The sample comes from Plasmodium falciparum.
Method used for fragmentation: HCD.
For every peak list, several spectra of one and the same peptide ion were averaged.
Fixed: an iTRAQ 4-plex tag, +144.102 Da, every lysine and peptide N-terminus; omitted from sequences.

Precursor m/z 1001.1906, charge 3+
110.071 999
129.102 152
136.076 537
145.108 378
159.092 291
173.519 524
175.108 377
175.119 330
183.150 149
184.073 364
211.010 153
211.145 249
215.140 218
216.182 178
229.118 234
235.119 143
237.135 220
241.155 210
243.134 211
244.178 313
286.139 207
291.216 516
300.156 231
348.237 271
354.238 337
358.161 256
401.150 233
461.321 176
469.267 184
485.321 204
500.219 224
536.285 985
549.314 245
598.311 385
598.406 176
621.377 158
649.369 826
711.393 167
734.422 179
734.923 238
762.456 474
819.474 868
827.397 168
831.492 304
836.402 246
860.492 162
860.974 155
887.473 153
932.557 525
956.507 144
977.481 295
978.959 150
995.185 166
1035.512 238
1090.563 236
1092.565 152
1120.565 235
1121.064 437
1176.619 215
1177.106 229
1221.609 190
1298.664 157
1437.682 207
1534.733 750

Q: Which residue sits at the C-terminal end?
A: Arginine (R).

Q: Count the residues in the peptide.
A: Length: 25 residues.

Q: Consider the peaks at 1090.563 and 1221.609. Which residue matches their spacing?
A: Between the peaks lies a gap of 131.046, matching methionine (M), for which the residue mass is 131.040.

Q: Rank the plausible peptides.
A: VYELLGLLGEVHPSEMINNAENLFR
Confidence: very high

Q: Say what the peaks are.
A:
110.071  Imm-H
536.285  b3
819.474  b6
649.369  b4
1534.733  y13
136.076  Imm-Y
932.557  b7
762.456  b5
1121.064  y20²⁺ isotope
145.108  tag ion
175.119  y1
244.178  b1
977.481  y8
836.402  y14²⁺
549.314  y4
1035.512  y18²⁺
734.923  b12²⁺ isotope
1090.563  y9
1120.565  y20²⁺
229.118  int EV
300.156  int LGE
1177.106  y21²⁺
237.135  int VH
215.140  int EL-CO
243.134  int EL
286.139  int GEV
1437.682  y12
1221.609  y10
734.422  b12²⁺
216.182  a1
827.397  y14-H2O²⁺
995.185  parent-H2O³⁺
621.377  a4
978.959  y17²⁺
956.507  b16²⁺
235.119  int HP

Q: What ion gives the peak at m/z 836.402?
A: Ion: y14²⁺. m/z: 836.402. Corresponds to the last 14 residues (HPSEMINNAENLFR), charge 2+.

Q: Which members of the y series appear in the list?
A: y1, y4, y8, y9, y10, y12, y13, y14, y17, y18, y20 and y21.